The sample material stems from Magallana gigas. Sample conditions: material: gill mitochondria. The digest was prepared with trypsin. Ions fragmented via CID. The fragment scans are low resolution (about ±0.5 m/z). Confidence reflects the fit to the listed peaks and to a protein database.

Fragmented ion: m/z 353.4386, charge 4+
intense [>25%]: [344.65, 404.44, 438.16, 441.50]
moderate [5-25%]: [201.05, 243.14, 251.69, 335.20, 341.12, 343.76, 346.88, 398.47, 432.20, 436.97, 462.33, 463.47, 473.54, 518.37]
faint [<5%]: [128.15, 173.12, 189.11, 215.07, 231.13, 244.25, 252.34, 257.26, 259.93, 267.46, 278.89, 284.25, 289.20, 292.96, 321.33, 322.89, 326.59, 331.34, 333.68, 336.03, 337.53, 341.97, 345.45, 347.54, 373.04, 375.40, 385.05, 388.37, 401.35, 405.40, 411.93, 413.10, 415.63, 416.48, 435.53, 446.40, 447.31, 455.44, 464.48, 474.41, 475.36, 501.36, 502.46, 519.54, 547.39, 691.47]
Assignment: VTGDLTGKHPTER (98%)
Mods: none | Molecular formula: C59H99N19O21 | Calculated monoisotopic mass: 1409.7263 Da | Precursor error: -0.7 ppm | Cleavages seen: 4 of 12 | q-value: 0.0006
Assigned peaks:
y4^2	251.69
y11^3	404.44
y12^3	438.16
b2	201.05
b4	373.04
y11-H2O^3	398.47
a2	173.12